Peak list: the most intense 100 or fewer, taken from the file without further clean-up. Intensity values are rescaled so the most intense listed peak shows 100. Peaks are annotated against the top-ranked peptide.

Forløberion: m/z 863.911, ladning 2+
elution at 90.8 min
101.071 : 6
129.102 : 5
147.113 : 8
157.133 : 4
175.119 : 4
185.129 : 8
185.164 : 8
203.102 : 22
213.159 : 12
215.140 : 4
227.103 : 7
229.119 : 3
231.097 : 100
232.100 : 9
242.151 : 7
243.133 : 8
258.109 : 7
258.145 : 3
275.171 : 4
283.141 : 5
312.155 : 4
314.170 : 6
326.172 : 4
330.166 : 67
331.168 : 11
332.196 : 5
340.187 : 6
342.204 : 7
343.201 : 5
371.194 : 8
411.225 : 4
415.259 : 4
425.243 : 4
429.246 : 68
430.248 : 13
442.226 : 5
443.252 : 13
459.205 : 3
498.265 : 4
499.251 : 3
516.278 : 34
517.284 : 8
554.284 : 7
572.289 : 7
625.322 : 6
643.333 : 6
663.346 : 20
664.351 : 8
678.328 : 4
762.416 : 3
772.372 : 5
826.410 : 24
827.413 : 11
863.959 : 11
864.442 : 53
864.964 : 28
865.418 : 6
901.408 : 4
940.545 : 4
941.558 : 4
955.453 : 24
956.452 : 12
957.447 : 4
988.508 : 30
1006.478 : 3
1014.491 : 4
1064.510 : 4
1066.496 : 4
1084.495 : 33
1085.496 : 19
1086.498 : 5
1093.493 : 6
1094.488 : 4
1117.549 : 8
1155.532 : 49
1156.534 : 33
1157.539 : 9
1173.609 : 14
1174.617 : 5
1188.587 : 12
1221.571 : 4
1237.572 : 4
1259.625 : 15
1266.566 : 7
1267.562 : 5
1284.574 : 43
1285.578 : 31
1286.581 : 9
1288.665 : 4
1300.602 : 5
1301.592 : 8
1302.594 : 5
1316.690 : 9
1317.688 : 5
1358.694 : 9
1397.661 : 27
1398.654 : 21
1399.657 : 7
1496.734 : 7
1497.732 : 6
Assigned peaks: 147.113 is y1+ +K; 275.171 is y2+ +Q; 332.196 is y3+ +G; 429.246 is y4+ +P; 516.278 is y5+ +S; 663.346 is y6+ +F; 826.410 is y7+ +Y; 955.453 is y8+ +E; 1084.495 is y9+ +E; 1155.532 is y10+ +A; 1284.574 is y11+ +E; 1397.661 is y12+ +L; 1496.734 is y13+ +V; 231.097 is b2+ +TE; 330.166 is b3+ +V; 443.252 is b4+ +L; 572.289 is b5+ +E; 643.333 is b6+ +A; 772.372 is b7+ +E; 901.408 is b8+ +E; 129.102 is y1-H2O+; 258.145 is y2-NH3+; 498.265 is y5-H2O+; 499.251 is y5-NH3+; 1266.566 is y11-H2O+; 312.155 is b3-H2O+; 425.243 is b4-H2O+; 554.284 is b5-H2O+; 625.322 is b6-H2O+; 203.102 is a2+; 415.259 is a4+; 185.164 is VL-CO internal; 213.159 is VL internal; 215.140 is LE-CO internal; 229.119 is EV internal; 243.133 is LE internal; 283.141 is PGQ internal; 314.170 is LEA internal; 342.204 is EVL internal; 101.071 is Imm-Q; 232.100 is b2+ iso1; 331.168 is b3+ iso1; 430.248 is y4+ iso1; 517.284 is y5+ iso1; 664.351 is y6+ iso1; 827.413 is y7+ iso1; 956.452 is y8+ iso1; 1085.496 is y9+ iso1; 1086.498 is y9+ iso2; 1156.534 is y10+ iso1; 1157.539 is y10+ iso2; 1267.562 is y11-H2O+ iso1; 1285.578 is y11+ iso1; 1286.581 is y11+ iso2; 1398.654 is y12+ iso1; 1399.657 is y12+ iso2; 1497.732 is y13+ iso1
Proposed peptides:
  TEVLEAEEYFSPGQK - 0.99
Modified residues: none; Formula: C77H115N17O28; Monoisotopic mass: 1725.8097 Da; Explained intensity: 72%; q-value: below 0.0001; Order not shown by the fragments: T1-E2

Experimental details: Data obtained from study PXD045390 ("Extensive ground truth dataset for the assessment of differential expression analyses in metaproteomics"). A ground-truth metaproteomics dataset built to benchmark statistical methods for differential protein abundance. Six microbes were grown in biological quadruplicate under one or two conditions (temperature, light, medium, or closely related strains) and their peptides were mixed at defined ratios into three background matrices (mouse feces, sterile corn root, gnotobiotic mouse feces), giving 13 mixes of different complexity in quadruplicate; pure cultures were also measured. The digest was prepared with trypsin. Instrument: Orbitrap Exploris 480; fragmentation: HCD.